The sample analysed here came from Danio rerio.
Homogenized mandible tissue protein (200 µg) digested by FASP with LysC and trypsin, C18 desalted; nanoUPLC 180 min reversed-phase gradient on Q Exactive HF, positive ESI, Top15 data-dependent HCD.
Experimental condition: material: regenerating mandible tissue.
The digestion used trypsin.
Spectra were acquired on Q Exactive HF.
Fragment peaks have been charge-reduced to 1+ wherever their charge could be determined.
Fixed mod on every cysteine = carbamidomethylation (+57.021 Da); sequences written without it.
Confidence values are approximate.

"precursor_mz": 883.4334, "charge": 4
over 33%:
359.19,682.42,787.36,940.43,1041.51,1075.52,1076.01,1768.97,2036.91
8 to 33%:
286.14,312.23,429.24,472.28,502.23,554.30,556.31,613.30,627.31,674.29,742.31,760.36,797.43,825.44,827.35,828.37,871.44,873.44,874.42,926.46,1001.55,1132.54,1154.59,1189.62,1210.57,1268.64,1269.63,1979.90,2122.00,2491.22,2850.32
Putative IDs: {"AESHTATEIPAEFCHGIQGILNLDEDPILPDK": 0.90}
Calculated mass: 3529.7035 Da; Bonds covered: 12 of 31; From protein: 5'-3' exoribonuclease (xrn2, A0A0R4ISJ3); Location: 710-741; Neutral mass: 3529.704 Da
Identified fragments: y3+ (359.19); y4+ (472.28); y6+ (682.42); y7+ (797.43); y9+ (1041.51); y10+ (1154.59); y11+ (1268.64); b8+ (827.35); b9+ (940.43); b18+ (1979.90); b19+ (2036.91); b20++ (1075.52)